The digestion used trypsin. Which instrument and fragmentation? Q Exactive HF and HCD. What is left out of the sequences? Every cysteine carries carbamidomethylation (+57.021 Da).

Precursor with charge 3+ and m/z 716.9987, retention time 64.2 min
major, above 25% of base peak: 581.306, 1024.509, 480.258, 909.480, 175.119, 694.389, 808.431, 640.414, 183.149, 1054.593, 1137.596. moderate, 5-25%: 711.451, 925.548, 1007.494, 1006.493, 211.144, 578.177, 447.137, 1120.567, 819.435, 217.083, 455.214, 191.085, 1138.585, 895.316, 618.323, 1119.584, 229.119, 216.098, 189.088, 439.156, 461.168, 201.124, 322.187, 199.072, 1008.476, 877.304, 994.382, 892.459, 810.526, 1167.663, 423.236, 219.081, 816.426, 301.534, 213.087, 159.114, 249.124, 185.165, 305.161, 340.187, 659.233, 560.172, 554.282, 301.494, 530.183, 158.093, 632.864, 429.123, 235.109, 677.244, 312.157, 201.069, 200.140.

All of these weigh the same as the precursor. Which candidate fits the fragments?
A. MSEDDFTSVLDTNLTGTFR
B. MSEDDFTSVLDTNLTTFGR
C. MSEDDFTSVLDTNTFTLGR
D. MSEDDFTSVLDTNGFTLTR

Final answer: A, MSEDDFTSVLDTNLTGTFR. The matched b and y ions number 12 for A, 10 for B, 8 for C and 8 for D.

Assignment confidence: confident, 99%
Labelled peaks: {"y_1+": 175.119, "y_2+": 322.187, "y_3+": 423.236, "y_4+": 480.258, "y_5+": 581.306, "y_6+": 694.389, "y_7+": 808.431, "y_8+": 909.480, "y_9+": 1024.509, "y_10+": 1137.596, "b_2+": 219.081, "b_5+": 578.177, "y_1-NH3+": 158.093, "y_2-NH3+": 305.161, "y_8-NH3+": 892.459, "y_9-H2O+": 1006.493, "y_10-H2O+": 1119.584, "y_10-NH3+": 1120.567, "b_2-H2O+": 201.069, "b_5-H2O+": 560.172, "b_8-H2O+": 895.316, "b_9-H2O+": 994.382, "a_2+": 191.085, "int. TS": 189.088, "int. SE-H2O": 199.072, "int. LD-CO": 201.124, "int. TN": 216.098, "int. SE": 217.083, "int. LD": 229.119, "int. FT": 249.124, "int. SEDD": 447.137, "y_9-H2O+ 13C": 1007.494}
Another precursor seems to contribute: GLPLEDVAPAALLR, charge 2, m/z 717.92; its peaks: y_6+ 640.414, y_7+ 711.451, y_8+ 810.526, y_9+ 925.548, y_10+ 1054.593